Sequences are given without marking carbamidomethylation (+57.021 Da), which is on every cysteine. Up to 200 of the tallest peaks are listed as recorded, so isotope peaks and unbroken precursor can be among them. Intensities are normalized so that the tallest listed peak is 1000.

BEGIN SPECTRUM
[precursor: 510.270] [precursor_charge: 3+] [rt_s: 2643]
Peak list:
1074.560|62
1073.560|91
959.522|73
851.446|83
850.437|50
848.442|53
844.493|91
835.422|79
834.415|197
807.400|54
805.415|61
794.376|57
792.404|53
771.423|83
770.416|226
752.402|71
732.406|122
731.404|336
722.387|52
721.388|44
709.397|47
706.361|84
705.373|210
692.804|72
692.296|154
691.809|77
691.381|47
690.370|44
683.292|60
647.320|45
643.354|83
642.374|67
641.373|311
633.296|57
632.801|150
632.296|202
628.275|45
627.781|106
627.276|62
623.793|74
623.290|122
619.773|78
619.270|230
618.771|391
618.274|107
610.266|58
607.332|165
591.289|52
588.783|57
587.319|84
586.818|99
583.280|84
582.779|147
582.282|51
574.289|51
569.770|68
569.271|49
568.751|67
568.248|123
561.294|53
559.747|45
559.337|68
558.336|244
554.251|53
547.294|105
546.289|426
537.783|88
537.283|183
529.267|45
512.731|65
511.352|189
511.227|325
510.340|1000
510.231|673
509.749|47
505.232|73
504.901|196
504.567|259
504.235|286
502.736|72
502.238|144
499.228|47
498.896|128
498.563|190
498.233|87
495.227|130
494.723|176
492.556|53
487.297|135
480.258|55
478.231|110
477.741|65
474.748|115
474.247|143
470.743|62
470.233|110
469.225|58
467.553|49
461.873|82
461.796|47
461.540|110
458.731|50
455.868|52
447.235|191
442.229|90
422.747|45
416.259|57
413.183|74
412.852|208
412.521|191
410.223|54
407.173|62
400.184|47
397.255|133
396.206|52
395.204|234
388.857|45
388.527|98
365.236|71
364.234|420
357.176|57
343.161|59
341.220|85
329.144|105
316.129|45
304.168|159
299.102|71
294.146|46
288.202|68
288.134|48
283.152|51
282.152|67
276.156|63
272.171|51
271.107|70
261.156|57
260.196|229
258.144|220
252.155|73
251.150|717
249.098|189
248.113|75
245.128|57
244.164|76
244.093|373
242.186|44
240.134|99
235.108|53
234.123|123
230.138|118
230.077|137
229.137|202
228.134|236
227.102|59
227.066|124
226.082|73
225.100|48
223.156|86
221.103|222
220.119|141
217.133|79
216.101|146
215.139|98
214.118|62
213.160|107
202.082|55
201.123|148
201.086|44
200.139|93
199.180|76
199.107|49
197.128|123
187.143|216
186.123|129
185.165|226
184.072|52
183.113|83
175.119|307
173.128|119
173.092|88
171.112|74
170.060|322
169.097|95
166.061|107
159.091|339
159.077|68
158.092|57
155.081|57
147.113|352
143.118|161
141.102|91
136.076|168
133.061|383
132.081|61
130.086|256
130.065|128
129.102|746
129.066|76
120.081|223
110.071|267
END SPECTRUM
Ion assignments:
y1-H2O	129.102
y1-NH3	130.086
y1	147.113
y3-NH3++	173.092
a2	216.101
b2-H2O	226.082
b2-NH3	227.066
b2	244.093
y2-NH3	258.144
b3	357.176
y8++	422.747
y9++	480.258
y5-NH3	529.267
y10++	537.283
y10++ isotope	537.783
y5	546.289
y5 isotope	547.294
y11++	586.818
y11++ isotope	587.319
y12++	643.354
y7	731.404
y7 isotope	732.406
y8	844.493
y9	959.522
y10	1073.560
y10 isotope	1074.560
Assignment: DQLVNDIGKPSSQK (firm, 99%)
Modifications: none; Intensity explained: 17%; Bond coverage: 8 of 13; Organism: Mus musculus; Neutral mass: 1527.788 Da; Stretches of unproven order: D1-Q2, G8-K9, P10-Q13

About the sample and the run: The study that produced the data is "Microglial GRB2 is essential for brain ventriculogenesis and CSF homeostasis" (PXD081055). The biological material was derived from Mus musculus. Sample details: material: whole brain; genotype: wild type (Grb2 fl/fl control). The peptides result from digestion with trypsin. Precursors were fragmented using HCD; instrument: Q Exactive Plus.